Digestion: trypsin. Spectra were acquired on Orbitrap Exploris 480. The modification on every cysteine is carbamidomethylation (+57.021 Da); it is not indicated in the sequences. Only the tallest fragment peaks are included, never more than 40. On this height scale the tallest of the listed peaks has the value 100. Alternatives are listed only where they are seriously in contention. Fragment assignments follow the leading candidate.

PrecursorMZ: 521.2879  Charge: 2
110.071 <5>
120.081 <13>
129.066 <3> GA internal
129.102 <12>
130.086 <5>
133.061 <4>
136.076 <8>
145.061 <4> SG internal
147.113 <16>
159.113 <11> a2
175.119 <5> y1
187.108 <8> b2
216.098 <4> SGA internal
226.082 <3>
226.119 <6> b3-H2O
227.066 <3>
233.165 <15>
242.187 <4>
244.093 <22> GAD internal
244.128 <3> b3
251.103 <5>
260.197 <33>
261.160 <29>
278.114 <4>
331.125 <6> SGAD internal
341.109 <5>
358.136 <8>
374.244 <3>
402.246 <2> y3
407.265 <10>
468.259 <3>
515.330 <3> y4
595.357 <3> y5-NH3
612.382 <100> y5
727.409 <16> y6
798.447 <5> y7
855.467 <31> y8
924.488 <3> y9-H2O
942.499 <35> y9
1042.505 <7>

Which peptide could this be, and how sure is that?
VSGADPLQVR - 0.99

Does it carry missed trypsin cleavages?
Zero.

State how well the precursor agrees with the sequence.
Referenced to the computed m/z of 521.2880, the error is -0.2 ppm.